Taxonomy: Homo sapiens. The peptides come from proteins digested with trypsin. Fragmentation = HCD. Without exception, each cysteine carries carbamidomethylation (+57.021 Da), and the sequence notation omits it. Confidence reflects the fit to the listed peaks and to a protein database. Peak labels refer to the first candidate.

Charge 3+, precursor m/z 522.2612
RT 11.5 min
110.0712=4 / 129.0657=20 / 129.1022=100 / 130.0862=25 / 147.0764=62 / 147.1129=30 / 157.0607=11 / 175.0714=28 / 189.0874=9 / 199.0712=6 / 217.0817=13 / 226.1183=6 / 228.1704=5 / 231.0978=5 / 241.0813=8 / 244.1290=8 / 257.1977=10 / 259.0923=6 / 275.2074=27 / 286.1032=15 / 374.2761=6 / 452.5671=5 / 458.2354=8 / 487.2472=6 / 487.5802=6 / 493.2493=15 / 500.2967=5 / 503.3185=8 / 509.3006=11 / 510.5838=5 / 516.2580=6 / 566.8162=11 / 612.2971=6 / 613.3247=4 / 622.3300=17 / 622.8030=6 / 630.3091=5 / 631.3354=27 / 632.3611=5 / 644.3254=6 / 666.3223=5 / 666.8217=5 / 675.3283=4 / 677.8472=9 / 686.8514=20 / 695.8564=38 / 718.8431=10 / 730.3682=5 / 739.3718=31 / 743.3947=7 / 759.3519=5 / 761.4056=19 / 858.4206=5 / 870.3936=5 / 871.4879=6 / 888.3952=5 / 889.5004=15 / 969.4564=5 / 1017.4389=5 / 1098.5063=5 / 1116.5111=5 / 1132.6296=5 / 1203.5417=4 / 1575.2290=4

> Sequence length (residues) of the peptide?
13 amino acid residues.

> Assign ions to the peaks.
147.1129	y1
275.2074	y2
374.2761	y3
503.3185	y4
632.3611	y5
761.4056	y6
889.5004	y7
509.3006	y8++
1132.6296	y9
566.8162	y9++
631.3354	y10++
695.8564	y11++
739.3718	y12++
493.2493	y12+++
175.0714	b2
129.1022	y1-H2O
130.0862	y1-NH3
257.1977	y2-H2O
743.3947	y6-H2O
871.4879	y7-H2O
500.2967	y8-H2O++
622.3300	y10-H2O++
686.8514	y11-H2O++
730.3682	y12-H2O++
157.0607	b2-H2O
286.1032	b3-H2O
147.0764	a2
516.2580	parent-H2O+++
189.0874	SE-CO internal
199.0712	SE-H2O internal
217.0817	SE internal
228.1704	VK internal
231.0978	EE-CO internal
241.0813	EE-H2O internal
244.1290	DK internal
259.0923	EE internal

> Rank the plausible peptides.
#1 SSEEDKKEEEVKK	99%